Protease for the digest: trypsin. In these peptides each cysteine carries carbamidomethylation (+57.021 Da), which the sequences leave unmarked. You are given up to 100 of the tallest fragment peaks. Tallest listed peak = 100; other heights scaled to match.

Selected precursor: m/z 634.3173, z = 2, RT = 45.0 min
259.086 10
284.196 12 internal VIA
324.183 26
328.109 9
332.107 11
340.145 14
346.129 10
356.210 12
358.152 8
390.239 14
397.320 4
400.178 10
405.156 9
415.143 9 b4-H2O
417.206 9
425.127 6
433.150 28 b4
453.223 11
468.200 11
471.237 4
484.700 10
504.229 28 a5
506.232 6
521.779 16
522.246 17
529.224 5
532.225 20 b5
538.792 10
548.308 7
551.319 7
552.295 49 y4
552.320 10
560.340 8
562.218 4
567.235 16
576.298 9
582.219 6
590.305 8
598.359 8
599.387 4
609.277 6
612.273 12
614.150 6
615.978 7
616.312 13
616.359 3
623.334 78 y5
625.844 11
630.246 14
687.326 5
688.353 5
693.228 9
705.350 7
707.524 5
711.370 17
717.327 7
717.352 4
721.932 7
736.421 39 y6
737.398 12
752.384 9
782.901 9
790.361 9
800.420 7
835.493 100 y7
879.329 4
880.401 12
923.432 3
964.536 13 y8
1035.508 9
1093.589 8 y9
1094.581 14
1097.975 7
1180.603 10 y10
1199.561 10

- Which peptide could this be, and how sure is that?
  1. SSEEVIAYLEK (prob. 0.99)

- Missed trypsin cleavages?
  Missed sites: 0.

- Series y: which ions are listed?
  y4, y5, y6, y7, y8, y9 and y10.

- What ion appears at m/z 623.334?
  Ion: y5. m/z: 623.334. Corresponds to the last 5 residues (AYLEK), charge 1+.